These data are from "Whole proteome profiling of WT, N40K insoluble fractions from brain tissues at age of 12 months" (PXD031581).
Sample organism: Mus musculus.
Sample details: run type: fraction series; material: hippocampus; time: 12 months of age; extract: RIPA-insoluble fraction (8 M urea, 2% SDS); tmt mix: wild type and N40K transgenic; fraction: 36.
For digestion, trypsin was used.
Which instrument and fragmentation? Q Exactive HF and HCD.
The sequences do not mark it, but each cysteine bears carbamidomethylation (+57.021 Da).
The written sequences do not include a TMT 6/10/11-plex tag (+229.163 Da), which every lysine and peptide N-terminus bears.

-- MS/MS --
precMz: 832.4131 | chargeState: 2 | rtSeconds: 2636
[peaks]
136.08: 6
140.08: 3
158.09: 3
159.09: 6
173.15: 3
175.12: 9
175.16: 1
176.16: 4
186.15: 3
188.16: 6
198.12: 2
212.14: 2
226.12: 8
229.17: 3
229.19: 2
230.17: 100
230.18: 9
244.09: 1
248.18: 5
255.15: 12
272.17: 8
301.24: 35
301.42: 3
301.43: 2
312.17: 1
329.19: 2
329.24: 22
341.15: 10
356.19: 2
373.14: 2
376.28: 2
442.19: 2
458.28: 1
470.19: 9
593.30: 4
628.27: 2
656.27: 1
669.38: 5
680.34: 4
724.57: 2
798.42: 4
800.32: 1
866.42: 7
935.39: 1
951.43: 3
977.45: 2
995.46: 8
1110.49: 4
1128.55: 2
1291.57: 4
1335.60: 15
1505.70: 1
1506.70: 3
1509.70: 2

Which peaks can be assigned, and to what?
175.12  y_1
272.17  y_2
593.30  y_5
680.34  y_6
866.42  y_7
995.46  y_8
1110.49  y_9
1335.60  y_11
329.24  b_1
669.38  b_4
798.42  b_5
1128.55  b_8
158.09  y_1-NH3
255.15  y_2-NH3
356.19  y_3-NH3
977.45  y_8-H2O
301.24  a_1
198.12  internal-PQ-CO
226.12  internal-PQ
244.09  internal-QD
341.15  internal-PQD
373.14  internal-QDE
470.19  internal-PQDE
656.27  internal-PQDEW
136.08  immonium Y
159.09  immonium W
230.17  cleaved tag

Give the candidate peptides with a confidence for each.
VPQDEWSGYTPR [highly likely, 90%]

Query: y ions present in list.
y1, y2, y5, y6, y7, y8, y9 and y11.